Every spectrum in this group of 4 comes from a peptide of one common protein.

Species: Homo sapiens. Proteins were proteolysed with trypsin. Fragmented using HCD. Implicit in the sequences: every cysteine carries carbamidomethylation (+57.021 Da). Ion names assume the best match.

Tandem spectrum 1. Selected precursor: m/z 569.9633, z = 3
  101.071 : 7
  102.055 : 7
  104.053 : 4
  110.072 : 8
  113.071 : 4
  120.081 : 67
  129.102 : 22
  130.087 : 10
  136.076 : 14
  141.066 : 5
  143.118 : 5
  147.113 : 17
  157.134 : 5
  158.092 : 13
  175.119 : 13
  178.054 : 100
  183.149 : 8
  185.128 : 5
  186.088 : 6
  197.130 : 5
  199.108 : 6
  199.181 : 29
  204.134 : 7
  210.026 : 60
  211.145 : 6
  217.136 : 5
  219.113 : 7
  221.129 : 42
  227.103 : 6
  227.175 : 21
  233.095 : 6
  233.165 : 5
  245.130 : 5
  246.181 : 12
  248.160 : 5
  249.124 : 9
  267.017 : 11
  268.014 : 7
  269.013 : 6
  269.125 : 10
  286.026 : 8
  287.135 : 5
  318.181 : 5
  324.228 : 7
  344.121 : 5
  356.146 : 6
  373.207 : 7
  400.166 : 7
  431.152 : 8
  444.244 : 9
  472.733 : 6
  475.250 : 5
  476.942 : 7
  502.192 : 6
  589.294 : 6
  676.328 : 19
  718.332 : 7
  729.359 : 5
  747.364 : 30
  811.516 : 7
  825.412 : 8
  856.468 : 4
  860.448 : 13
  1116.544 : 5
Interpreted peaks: 147.11 -> y1 +K, 246.18 -> y2 +V, 475.25 -> y4 +ND, 589.29 -> y5 +N, 676.33 -> y6 +S, 747.36 -> y7 +A, 860.45 -> y8 +L, 186.09 -> b2 +NA, 287.14 -> b3 +T, 129.10 -> y1-H2O, 130.09 -> y1-NH3, 729.36 -> y7-H2O, 269.13 -> b3-H2O, 400.17 -> b4-H2O, 158.09 -> a2, 318.18 -> internal IFG, 344.12 -> internal NND, 431.15 -> internal SNND, 104.05 -> imm M, 120.08 -> imm F
Likeliest peptide: NATMIFGILASNNDVK [0.99]

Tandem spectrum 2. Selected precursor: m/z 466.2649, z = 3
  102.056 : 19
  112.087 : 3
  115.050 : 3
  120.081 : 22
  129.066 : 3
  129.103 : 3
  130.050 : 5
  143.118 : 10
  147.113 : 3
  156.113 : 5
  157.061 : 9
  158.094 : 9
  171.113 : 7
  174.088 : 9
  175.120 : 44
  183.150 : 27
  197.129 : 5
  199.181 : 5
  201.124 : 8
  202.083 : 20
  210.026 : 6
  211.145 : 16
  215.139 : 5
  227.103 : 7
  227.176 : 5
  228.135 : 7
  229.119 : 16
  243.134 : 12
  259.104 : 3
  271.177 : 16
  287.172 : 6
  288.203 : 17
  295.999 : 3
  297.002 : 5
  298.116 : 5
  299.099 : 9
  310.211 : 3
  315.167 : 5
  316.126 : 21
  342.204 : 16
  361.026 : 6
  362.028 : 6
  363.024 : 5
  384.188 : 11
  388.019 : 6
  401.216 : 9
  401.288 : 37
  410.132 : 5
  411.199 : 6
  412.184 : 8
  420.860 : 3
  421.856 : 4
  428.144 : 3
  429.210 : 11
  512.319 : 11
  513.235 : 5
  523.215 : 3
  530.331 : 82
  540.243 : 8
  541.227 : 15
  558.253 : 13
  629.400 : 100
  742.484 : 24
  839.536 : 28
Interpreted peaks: 175.12 -> y1 +R, 288.20 -> y2 +L, 401.29 -> y3 +L, 530.33 -> y4 +E, 629.40 -> y5 +V, 742.48 -> y6 +L, 839.54 -> y7 +P, 202.08 -> b2 +NS, 259.10 -> b3 +G, 316.13 -> b4 +G, 429.21 -> b5 +L, 558.25 -> b6 +E, 158.09 -> y1-NH3, 271.18 -> y2-NH3, 512.32 -> y4-H2O, 298.12 -> b4-H2O, 299.10 -> b4-NH3, 411.20 -> b5-H2O, 412.18 -> b5-NH3, 540.24 -> b6-H2O, 541.23 -> b6-NH3, 174.09 -> a2, 401.22 -> a5, 115.05 -> internal GG, 143.12 -> internal GL-CO, 171.11 -> internal GL, 183.15 -> internal PL-CO, 199.18 -> internal LL-CO, 201.12 -> internal VE-CO, 211.15 -> internal PL, 215.14 -> internal LE-CO, 227.10 -> internal EP, 227.18 -> internal LL, 228.14 -> internal GGL, 229.12 -> internal VE, 243.13 -> internal LE, 310.21 -> internal PLV, 315.17 -> internal SGGL, 342.20 -> internal LVE, 102.06 -> imm E, 112.09 -> imm R-NH3
Likeliest peptide: NSGGLEPLVELLR [0.99]

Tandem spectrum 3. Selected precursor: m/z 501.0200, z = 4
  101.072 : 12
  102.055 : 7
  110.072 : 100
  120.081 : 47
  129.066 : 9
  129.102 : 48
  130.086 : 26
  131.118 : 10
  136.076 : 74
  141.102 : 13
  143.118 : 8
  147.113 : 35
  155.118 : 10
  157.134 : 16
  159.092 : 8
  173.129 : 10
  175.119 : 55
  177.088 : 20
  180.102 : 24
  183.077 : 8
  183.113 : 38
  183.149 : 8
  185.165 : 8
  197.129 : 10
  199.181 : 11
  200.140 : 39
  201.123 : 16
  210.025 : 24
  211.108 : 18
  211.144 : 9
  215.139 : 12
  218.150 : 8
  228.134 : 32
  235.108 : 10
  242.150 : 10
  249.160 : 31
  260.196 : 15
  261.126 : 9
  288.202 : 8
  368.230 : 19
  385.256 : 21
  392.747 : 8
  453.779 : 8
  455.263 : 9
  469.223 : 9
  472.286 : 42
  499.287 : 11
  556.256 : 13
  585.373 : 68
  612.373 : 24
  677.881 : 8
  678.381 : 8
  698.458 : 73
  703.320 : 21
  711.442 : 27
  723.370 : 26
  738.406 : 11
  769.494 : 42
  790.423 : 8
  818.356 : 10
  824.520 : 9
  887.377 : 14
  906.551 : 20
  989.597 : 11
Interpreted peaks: 175.12 -> y1 +R, 288.20 -> y2 +L, 385.26 -> y3 +P, 472.29 -> y4 +S, 585.37 -> y5 +I, 698.46 -> y6 +I, 769.49 -> y7 +A, 906.55 -> y8 +H, 453.78 -> y8++, 228.13 -> b2 +LN, 368.23 -> y3-NH3, 455.26 -> y4-NH3, 211.11 -> b2-NH3, 200.14 -> a2, 173.13 -> internal IS-CO, 183.11 -> internal IS-H2O, 183.15 -> internal PL-CO, 201.12 -> internal IS, 211.14 -> internal PL, 242.15 -> internal IQ, 261.13 -> internal IM(+15.99), 469.22 -> internal IM(+15.99)HA, 101.07 -> imm Q, 110.07 -> imm H
Likeliest peptide: LNIQNHDIM(+15.99)HAIISPLR [0.90]

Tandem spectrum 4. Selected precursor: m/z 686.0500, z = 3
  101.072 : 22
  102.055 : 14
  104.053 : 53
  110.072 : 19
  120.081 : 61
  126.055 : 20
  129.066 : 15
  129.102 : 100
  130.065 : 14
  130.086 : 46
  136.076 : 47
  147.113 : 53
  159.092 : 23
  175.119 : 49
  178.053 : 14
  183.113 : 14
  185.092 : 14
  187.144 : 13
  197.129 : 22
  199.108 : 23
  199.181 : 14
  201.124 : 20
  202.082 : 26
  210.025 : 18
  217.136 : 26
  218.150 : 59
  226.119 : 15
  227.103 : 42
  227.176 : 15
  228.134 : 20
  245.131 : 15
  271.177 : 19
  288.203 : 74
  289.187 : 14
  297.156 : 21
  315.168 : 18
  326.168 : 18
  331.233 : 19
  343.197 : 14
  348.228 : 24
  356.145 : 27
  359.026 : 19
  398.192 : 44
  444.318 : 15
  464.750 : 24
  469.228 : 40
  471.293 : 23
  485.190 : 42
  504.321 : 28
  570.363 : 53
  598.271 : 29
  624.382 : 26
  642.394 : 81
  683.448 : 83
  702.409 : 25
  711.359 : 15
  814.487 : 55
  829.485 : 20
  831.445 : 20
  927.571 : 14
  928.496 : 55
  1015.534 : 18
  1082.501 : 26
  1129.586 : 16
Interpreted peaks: 147.11 -> y1 +K, 218.15 -> y2 +A, 331.23 -> y3 +L, 444.32 -> y4 +I, 702.41 -> y6 +EE, 831.45 -> y7 +E, 928.50 -> y8 +P, 464.75 -> y8++, 1015.53 -> y9 +S, 1129.59 -> y10 +N, 271.18 -> b3 +KAA, 471.29 -> b5 +TV, 570.36 -> b6 +V, 683.45 -> b7 +L, 814.49 -> b8 +M, 927.57 -> b9 +L, 129.10 -> y1-H2O, 130.09 -> y1-NH3, 201.12 -> y2-NH3, 343.20 -> y6-NH3++, 183.11 -> b2-NH3, 297.16 -> internal LNS-H2O, 315.17 -> internal LNS, 356.15 -> internal PEE, 485.19 -> internal PEEE, 598.27 -> internal PEEEI, 711.36 -> internal PEEEIL, 102.06 -> imm E, 104.05 -> imm M
Likeliest peptide: KAATVVLMLNSPEEEILAK [0.99]

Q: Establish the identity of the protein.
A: Armadillo repeat-containing protein 3 (ARMC3, Q5W041).

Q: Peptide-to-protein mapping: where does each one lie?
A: KAATVVLMLNSPEEEILAK (26-44), NATMIFGILASNNDVK (86-101), LNIQNHDIMHAIISPLR (433-449), NSGGLEPLVELLR (478-490).

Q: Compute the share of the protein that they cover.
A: In residues: 65 of 872, or 7%.